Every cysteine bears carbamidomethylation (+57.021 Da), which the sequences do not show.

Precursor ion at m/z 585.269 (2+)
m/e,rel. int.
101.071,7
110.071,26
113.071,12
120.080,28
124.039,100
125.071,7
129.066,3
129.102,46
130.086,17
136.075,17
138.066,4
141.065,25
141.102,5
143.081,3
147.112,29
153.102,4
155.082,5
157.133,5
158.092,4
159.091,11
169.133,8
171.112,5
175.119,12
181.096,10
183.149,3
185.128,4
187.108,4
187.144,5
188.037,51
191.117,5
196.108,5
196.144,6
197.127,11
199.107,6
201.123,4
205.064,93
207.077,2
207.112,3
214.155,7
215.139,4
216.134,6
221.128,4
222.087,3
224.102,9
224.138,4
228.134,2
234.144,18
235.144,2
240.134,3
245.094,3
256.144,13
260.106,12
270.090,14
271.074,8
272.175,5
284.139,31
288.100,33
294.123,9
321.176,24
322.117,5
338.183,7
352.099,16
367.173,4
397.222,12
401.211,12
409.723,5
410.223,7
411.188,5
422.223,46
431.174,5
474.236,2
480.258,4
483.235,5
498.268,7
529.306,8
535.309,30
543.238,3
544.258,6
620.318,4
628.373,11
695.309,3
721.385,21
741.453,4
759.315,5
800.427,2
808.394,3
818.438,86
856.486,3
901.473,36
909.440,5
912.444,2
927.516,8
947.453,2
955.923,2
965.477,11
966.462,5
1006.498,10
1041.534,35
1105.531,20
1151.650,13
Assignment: GM(+15.99)M(+15.99)PWITSSK
Est. probability: 99%
Alternatives: nothing close
Mods: oxidation on M2 and oxidation on M3 | Formula: C50H80N12O16S2 | Observed mass: 1168.523 Da | Residues whose order the peaks leave open: G1-M2
Peaks accounted for:
mz,ion
129.102,y1-H2O
130.086,y1-NH3
141.065,b2-CH4SO
147.112,y1
159.091,Imm-W
205.064,b2
216.134,y2-H2O
234.144,y2
288.100,b3-CH4SO
321.176,y3
352.099,b3
397.222,PWI internal
401.211,y7-NH3(2+)
409.723,y7(2+)
422.223,y4
431.174,M(+15.99)PW internal
474.236,y8-H2O(2+)
483.235,y8(2+)
498.268,PWIT internal
535.309,y5
544.258,M(+15.99)PWI internal
721.385,y6
800.427,y7-H2O
818.438,y7
901.473,y8-CH4SO
965.477,y8

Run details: Proteins were proteolysed with trypsin. Instrument: Q Exactive. Fragment peaks have been charge-reduced to 1+ wherever their charge could be determined.